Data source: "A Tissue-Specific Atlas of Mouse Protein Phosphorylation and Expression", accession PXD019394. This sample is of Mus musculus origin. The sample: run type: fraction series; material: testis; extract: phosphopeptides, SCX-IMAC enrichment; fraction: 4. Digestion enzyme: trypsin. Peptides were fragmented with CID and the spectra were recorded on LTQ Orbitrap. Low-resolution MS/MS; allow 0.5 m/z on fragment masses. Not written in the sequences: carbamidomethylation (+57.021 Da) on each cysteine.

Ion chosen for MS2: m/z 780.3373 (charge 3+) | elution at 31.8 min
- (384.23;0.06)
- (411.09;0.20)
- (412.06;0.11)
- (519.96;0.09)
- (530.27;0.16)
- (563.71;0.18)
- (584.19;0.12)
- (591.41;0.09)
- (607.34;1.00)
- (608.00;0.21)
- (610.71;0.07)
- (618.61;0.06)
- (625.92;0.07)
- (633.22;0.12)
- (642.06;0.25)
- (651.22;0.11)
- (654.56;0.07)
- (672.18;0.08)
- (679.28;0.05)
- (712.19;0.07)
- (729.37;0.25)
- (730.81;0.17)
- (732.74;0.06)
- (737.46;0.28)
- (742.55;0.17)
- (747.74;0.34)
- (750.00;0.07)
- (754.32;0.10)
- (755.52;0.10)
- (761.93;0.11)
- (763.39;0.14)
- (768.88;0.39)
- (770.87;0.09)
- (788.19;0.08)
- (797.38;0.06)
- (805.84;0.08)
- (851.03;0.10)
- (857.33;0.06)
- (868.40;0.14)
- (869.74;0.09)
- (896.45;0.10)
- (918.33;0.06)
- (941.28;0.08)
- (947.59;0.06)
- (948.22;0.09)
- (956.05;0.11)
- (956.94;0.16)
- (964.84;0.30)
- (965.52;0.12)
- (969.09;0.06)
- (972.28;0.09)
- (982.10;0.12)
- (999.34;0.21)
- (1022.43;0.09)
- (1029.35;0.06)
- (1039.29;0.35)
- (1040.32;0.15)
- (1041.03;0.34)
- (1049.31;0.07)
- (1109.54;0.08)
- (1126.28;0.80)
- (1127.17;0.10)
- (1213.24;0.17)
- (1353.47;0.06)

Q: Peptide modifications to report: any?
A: Yes, namely phosphorylation on S18.

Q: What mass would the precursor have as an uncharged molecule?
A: Neutral mass = 3 × (m/z − 1.00728) = 2337.990 Da.

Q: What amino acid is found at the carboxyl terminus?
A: Lysine, i.e. K.

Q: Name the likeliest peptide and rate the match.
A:
1. IQCQAQQENLSGNNDEVS(ph)PK (confidence 0.99)

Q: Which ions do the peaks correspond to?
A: {"384.23": "b3-H2O", "411.09": "y3", "530.27": "b4", "563.71": "y10^2", "584.19": "b5-NH3", "607.34": "b10^2", "651.22": "b11^2", "679.28": "b12^2", "712.19": "b6-NH3", "729.37": "b6", "732.74": "y13-H2O^2", "747.74": "precursor-H3PO4^3", "754.32": "y6", "805.84": "y14^2", "851.03": "b15^2", "857.33": "b7", "868.40": "y7", "869.74": "y15^2", "896.45": "y16-H2O^2", "941.28": "y9-H3PO4", "956.05": "b17-H2O^2", "964.84": "b17^2", "982.10": "y8", "999.34": "b18-H3PO4^2", "1039.29": "y9", "1040.32": "y9 iso1", "1049.31": "y18^2", "1126.28": "y10", "1127.17": "y10 iso1", "1353.47": "y12"}

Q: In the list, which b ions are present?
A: b4, b6, b7, b10, b11, b12, b15 and b17.

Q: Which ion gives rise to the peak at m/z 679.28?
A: The peak at m/z 679.28 is the ion b12^2, which here means the first 12 residues (IQCQAQQENLSG), charge 2+.

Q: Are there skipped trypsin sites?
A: None were missed.